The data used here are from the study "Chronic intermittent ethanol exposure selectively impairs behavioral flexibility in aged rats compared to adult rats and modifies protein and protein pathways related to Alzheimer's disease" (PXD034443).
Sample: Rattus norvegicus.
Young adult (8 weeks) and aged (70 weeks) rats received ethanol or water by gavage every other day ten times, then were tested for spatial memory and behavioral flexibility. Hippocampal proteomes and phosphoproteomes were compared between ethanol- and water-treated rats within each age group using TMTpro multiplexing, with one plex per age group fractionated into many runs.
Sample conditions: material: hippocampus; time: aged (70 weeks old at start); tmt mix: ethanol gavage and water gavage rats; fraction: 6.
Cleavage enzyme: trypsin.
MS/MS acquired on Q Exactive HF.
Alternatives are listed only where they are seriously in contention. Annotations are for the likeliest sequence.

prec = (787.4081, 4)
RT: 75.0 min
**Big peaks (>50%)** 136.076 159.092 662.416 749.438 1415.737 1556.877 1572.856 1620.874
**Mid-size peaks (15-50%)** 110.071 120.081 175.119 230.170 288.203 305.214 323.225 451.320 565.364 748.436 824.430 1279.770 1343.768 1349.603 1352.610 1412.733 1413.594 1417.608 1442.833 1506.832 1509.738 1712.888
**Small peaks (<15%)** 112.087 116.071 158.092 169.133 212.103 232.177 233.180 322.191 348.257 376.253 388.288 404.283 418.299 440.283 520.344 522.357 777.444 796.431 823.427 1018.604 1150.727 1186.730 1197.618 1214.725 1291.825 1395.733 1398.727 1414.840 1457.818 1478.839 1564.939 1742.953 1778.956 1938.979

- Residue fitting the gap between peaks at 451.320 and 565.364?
  gap=114.044; residue=asparagine (N); residue mass=114.043

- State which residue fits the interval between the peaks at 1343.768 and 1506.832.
  Peak-to-peak difference 163.064; matches tyrosine (Y), residue mass 163.063.

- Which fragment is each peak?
  112.087 (imm R-NH3); 136.076 (imm Y); 159.092 (imm W); 305.214 (whole tag); 418.299 (b1); 451.320 (y1); 565.364 (y2); 662.416 (y3); 777.444 (y4); 1018.604 (b6); 1150.727 (b8-CH4SO); 1186.730 (a8); 1214.725 (b8); 1279.770 (b9-CH4SO); 1343.768 (b9); 1442.833 (b10-CH4SO); 1478.839 (a10); 1506.832 (b10); 1556.877 (b11-CH4SO); 1620.874 (b11); 1742.953 (b12-CH4SO)

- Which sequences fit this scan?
  * [TMTpro]-LRPISM[Oxidation]PVEYNWVGDYEDPNK[TMTpro] | 99%